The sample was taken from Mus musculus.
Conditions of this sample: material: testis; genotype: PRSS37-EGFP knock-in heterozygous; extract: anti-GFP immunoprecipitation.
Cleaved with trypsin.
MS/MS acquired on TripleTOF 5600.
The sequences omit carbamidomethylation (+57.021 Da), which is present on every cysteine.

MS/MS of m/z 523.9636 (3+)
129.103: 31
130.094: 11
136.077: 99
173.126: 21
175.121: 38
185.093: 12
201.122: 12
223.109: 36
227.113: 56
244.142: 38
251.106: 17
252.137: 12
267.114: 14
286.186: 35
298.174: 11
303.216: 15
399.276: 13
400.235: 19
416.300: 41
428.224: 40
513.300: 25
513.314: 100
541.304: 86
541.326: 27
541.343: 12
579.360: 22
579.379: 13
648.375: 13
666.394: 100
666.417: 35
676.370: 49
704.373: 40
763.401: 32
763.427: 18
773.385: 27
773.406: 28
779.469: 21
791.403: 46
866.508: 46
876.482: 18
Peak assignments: 175.12 (y1 +R) | 303.22 (y2 +K) | 416.30 (y3 +I) | 579.36 (y4 +Y) | 666.39 (y5 +S) | 779.47 (y6 +L) | 866.51 (y7 +S) | 244.14 (b2 +SR) | 428.22 (b4 +PS) | 541.30 (b5 +L) | 704.37 (b6 +Y) | 791.40 (b7 +S) | 286.19 (y2-17) | 399.28 (y3-17) | 648.38 (y5-18) | 227.11 (b2-17) | 773.39 (b7-18) | 513.31 (a5) | 185.09 (int PS) | 201.12 (int SL) | 298.17 (int PSL) | 136.08 (imm(Y))
Sequence: SRPSLYSLSYIKR
Probability: 99%
Modifications: none
Calculated monoisotopic mass: 1568.8675 Da
Share of listed intensity explained: 69%
Cleavages seen: 10 of 12
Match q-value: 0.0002
Observed mass: 1568.869 Da
Order taken from the database: S1-R2, P3-S4